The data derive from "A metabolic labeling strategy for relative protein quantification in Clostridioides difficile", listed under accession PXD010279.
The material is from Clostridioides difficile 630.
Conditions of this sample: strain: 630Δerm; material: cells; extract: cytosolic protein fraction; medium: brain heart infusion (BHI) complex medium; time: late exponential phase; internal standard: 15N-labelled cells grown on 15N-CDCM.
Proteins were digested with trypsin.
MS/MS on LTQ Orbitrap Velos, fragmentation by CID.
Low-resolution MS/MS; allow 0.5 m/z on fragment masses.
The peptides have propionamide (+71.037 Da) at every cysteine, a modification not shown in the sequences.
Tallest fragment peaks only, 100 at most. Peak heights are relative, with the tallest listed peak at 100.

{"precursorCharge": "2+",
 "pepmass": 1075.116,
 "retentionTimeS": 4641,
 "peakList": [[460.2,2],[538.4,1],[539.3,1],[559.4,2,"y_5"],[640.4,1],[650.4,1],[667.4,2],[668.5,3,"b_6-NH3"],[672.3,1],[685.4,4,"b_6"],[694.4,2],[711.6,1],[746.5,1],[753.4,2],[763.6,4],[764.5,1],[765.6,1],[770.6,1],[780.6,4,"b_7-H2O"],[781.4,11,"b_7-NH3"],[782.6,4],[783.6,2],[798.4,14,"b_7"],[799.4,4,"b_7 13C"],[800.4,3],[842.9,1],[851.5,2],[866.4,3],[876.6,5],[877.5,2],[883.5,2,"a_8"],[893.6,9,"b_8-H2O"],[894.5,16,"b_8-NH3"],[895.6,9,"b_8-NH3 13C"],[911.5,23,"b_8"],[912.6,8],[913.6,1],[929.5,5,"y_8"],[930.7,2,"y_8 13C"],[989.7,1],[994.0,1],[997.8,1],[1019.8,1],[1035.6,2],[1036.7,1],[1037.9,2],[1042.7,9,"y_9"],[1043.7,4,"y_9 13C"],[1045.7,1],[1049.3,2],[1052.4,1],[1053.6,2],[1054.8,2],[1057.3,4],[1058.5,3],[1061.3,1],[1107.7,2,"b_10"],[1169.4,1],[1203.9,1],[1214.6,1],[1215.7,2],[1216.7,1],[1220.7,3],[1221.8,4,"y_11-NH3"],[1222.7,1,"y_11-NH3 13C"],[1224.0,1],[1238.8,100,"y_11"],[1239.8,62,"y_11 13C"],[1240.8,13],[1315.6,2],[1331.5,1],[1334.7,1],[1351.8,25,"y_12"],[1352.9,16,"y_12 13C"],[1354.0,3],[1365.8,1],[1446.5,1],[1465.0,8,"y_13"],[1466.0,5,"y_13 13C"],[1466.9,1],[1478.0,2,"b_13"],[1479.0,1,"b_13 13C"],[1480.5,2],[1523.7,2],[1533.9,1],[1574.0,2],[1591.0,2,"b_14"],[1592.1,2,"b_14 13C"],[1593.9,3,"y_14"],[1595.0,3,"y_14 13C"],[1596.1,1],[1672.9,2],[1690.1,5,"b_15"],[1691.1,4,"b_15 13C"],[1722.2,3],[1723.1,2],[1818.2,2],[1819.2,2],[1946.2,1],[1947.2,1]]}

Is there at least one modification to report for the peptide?
Nope.

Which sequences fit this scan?
1) ISNIQELLPVLEQIVQQGK - 99%

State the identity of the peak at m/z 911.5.
m/z 911.5 is assigned as b_8, that is, the first 8 residues (ISNIQELL), charge 1+.

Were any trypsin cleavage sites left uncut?
Zero missed sites.